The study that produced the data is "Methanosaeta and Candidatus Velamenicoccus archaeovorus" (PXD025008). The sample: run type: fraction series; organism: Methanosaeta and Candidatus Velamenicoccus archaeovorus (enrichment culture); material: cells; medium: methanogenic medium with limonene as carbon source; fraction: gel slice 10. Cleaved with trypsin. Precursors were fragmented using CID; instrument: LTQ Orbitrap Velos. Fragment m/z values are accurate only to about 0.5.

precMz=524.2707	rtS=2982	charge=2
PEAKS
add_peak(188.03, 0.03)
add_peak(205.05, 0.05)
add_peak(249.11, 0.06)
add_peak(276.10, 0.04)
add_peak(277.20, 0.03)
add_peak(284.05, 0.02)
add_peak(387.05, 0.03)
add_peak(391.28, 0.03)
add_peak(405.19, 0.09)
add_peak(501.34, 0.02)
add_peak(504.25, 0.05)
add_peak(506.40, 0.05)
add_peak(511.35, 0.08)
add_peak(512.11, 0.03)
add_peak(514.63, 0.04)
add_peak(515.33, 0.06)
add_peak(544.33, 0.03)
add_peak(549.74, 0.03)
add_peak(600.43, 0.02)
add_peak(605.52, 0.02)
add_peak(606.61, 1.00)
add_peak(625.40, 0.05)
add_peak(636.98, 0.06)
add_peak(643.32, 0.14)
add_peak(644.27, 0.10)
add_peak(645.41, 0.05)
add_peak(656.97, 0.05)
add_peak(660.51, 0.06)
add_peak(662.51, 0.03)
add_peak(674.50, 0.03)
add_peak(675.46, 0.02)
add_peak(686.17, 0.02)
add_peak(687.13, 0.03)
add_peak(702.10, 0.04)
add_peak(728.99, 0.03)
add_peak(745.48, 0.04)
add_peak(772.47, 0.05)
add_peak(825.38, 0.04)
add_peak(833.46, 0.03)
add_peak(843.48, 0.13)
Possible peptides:
  IVETTVEAW (confidence 99%)
Modifications: none
Formula: C48H74N10O16
Precursor mass error: -1.5 ppm
Share of listed intensity explained: 26%
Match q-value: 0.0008
Observed mass: 1046.527 Da
Peak identities: y1 (205.05) | y2 (276.10) | y3 (405.19) | y4 (504.25) | parent-H2O++ (515.33) | b5 (544.33) | b6-H2O (625.40) | b6 (643.32) | b7 (772.47) | b8-H2O (825.38) | b8 (843.48)